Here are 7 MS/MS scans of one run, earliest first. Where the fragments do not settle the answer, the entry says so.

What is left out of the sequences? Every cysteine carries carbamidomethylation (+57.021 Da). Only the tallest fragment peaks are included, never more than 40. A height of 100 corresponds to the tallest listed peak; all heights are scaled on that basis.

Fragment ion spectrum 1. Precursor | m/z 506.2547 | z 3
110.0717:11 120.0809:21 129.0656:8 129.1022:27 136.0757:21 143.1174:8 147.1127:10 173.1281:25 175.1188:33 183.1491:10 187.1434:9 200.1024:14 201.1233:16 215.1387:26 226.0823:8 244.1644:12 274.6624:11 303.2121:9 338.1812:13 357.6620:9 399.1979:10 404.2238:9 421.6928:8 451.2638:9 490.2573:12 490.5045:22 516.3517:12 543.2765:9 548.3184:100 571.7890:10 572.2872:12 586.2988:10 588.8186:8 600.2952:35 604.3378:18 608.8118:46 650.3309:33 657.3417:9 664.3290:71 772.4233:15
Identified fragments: 175.1188 [y1 +R], 404.2238 [y4 +ATG], 604.3378 [y6 +VT], 338.1812 [b3 +VHT], 357.6620 [b6^2 +DFN], 421.6928 [b7^2 +Q], 110.0717 [imm(H)], 120.0809 [imm(F)]
Candidate: VHTDFNQAVTATGR
Estimated confidence: highly likely

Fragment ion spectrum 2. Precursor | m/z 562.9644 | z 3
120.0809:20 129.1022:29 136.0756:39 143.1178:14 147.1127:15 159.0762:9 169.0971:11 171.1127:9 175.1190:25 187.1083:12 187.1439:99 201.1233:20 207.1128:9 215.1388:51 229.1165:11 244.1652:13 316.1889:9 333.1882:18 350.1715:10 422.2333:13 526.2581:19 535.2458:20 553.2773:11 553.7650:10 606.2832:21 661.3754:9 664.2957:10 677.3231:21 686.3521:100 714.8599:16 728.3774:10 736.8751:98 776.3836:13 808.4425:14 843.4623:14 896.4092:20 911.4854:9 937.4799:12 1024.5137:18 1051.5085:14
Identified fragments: 175.1190 [y1 +R], 333.1882 [y3 +SA], 535.2458 [y5 +SD], 606.2832 [y6 +A], 677.3231 [y7 +A], 776.3836 [y8 +V], 686.3521 [y13^2], 736.8751 [y14^2 +T], 215.1388 [b2 +TL], 316.1889 [b3 +T], 911.4854 [b8], 187.1439 [a2], 143.1178 [internal VA-28], 159.0762 [internal AS], 171.1127 [internal VA], 201.1233 [internal VE-28], 229.1165 [internal VE]
Candidate: TLTPNRVEVAASDSAR
Estimated confidence: almost certain

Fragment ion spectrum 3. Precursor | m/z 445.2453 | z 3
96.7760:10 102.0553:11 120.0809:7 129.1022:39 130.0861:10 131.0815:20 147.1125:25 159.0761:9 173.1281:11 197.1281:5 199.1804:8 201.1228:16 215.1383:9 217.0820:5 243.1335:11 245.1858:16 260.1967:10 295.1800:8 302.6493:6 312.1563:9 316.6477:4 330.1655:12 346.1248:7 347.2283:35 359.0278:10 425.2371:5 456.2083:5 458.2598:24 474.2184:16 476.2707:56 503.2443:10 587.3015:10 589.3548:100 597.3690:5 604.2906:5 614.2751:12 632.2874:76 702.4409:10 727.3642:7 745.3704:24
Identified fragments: 147.1125 [y1 +K], 260.1967 [y2 +L], 347.2283 [y3 +S], 476.2707 [y4 +E], 589.3548 [y5 +L], 295.1800 [y5^2], 702.4409 [y6 +I], 159.0761 [b2 +SA], 503.2443 [b5 +KTD], 632.2874 [b6 +E], 316.6477 [b6^2], 745.3704 [b7 +I], 129.1022 [y1-18], 130.0861 [y1-17], 458.2598 [y4-18], 614.2751 [b6-18], 727.3642 [b7-18], 131.0815 [a2], 604.2906 [a6], 173.1281 [internal SL-28], 201.1228 [internal SL], 215.1383 [internal EI-28], 217.0820 [internal TD], 243.1335 [internal EI], 312.1563 [internal LES-18], 330.1655 [internal LES], 346.1248 [internal TDE], 474.2184 [internal KTDE], 102.0553 [imm(E)]
Candidate: SAKTDEILESLK
Estimated confidence: almost certain

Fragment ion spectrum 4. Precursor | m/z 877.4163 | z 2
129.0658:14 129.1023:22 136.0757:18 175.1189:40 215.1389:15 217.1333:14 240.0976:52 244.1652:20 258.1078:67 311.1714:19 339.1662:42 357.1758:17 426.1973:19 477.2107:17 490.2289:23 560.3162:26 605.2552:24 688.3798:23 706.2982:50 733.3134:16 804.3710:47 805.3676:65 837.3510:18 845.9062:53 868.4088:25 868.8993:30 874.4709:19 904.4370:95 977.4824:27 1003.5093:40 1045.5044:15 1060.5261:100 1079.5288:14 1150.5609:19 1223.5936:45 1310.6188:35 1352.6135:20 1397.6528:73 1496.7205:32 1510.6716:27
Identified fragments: 175.1189 [y1 +R], 490.2289 [y4 +AED], 605.2552 [y5 +D], 706.2982 [y6 +T], 805.3676 [y7 +V], 904.4370 [y8 +V], 1003.5093 [y9 +V], 1060.5261 [y10 +G], 1223.5936 [y11 +Y], 1310.6188 [y12 +S], 1397.6528 [y13 +S], 1496.7205 [y14 +V], 258.1078 [b2 +EQ], 357.1758 [b3 +V], 240.0976 [b2-18], 339.1662 [b3-18], 426.1973 [b4-18], 733.3134 [b7-18], 868.4088 [p-18^2], 868.8993 [p-17^2], 136.0757 [imm(Y)]
Candidate: EQVSSYGVVVTDAEDR
Estimated confidence: almost certain
Likely also present: FPSASDM[Oxidation]ESVQGSIQR (2+), giving 560.3162 [y5], 874.4709 [y8], 1352.6135 [y12], 1510.6716 [y14]

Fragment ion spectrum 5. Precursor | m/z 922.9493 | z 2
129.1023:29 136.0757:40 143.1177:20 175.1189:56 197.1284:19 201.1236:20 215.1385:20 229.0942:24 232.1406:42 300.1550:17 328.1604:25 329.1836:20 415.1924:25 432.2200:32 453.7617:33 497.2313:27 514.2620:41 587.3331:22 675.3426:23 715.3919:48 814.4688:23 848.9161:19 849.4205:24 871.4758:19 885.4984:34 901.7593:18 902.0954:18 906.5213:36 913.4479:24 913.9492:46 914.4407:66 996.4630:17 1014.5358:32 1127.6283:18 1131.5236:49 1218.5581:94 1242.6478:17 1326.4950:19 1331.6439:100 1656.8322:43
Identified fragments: 175.1189 [y1 +R], 996.4630 [y8], 300.1550 [b3 +LAD], 913.9492 [p-18^2], 914.4407 [p-17^2], 136.0757 [imm(Y)]
Candidate: LADLADHLYVANQMDR
Estimated confidence: about even
Lower-ranked matches: MTTPNRPSGRPESSGNR at M+1 (less likely)

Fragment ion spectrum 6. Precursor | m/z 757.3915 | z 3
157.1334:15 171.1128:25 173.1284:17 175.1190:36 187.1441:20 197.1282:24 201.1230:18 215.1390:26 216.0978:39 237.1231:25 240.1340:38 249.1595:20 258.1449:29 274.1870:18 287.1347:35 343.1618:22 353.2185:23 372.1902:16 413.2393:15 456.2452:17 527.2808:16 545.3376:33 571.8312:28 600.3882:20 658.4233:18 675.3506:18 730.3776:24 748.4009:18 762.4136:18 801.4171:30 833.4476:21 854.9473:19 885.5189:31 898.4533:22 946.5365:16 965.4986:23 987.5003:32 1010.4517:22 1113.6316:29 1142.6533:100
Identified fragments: 175.1190 [y1 +R], 274.1870 [y2 +V], 456.2452 [y8^2], 854.9473 [y17^2], 898.4533 [y18^2 +S], 215.1390 [b2 +TL], 730.3776 [b7], 372.1902 [y3-17], 237.1231 [y4-17^2], 197.1282 [b2-18], 187.1441 [a2]
Candidate: TLLM[Oxidation]SPAM[Oxidation]VAAAAVHGQVTDVR
Estimated confidence: highly likely

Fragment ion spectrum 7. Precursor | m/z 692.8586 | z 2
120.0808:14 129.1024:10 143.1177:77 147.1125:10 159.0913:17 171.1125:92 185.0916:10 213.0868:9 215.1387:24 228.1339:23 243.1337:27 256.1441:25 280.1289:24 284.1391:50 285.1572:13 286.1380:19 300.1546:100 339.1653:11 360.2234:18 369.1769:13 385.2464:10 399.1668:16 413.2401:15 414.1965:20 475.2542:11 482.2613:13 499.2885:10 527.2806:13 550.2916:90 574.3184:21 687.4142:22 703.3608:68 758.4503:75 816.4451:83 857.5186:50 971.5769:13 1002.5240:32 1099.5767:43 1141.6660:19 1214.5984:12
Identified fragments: 147.1125 [y1 +K], 360.2234 [y4 +GGV], 475.2542 [y5 +D], 574.3184 [y6 +V], 703.3608 [y7 +E], 816.4451 [y8 +I], 1002.5240 [y9 +W], 1099.5767 [y10 +P], 550.2916 [y10^2], 1214.5984 [y11 +D], 171.1125 [b2 +GL], 286.1380 [b3 +D], 129.1024 [y1-18], 143.1177 [a2], 185.0916 [internal DP-28], 213.0868 [internal DP], 215.1387 [internal IE-28], 243.1337 [internal IE], 256.1441 [internal PW-28], 284.1391 [internal PW], 399.1668 [internal DPW], 159.0913 [imm(W)]
Candidate: GLDPWIEVDGGVK
Estimated confidence: almost certain

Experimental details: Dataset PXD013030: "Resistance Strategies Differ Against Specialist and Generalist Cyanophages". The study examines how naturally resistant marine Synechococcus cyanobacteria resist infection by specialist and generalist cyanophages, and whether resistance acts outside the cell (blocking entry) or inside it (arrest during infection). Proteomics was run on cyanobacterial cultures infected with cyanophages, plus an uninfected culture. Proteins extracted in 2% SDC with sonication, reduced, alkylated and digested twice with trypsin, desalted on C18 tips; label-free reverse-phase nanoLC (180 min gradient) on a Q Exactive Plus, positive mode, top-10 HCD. Recorded for this sample: organism: Synechococcus; treatment: cyanophage infection. Digest: trypsin. How were the ions fragmented? By HCD.